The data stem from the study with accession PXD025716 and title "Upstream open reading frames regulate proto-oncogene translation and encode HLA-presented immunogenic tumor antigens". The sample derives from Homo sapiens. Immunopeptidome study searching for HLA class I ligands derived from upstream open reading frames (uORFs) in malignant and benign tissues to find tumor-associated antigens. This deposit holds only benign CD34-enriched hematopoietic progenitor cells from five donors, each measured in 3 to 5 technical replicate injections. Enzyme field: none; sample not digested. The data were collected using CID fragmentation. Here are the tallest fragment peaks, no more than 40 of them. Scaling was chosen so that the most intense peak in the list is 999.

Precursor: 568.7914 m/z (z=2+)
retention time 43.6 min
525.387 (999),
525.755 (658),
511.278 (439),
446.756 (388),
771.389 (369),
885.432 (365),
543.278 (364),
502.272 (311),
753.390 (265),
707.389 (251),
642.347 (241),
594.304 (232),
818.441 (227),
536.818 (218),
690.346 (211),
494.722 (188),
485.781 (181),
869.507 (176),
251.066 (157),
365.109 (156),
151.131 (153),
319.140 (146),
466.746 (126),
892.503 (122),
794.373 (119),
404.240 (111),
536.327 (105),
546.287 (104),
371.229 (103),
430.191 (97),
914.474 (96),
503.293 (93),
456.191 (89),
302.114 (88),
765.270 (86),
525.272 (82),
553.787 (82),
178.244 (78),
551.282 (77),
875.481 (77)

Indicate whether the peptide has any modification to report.
No.

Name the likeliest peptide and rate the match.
{"DEGKIFKNW": 0.99}

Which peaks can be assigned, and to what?
m/z 302.114: y2-NH3
m/z 319.140: y2
m/z 430.191: b4
m/z 446.756: y7 2+
m/z 466.746: b8 2+
m/z 502.272: y8-H2O 2+
m/z 511.278: y8 2+
m/z 525.272: b5-H2O
m/z 543.278: b5
m/z 594.304: y4
m/z 690.346: b6
m/z 707.389: y5
m/z 818.441: b7
m/z 875.481: y7-NH3
m/z 892.503: y7
m/z 914.474: b8-H2O

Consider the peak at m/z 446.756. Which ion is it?
That's y7 2+ at m/z 446.756, in other words the last 7 residues (GKIFKNW), charge 2+.

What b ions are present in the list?
b4, b5, b6, b7 and b8.

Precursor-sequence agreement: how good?
Referenced to the computed m/z of 568.7904, the error is +1.8 ppm.

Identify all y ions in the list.
y2, y4, y5, y7 and y8.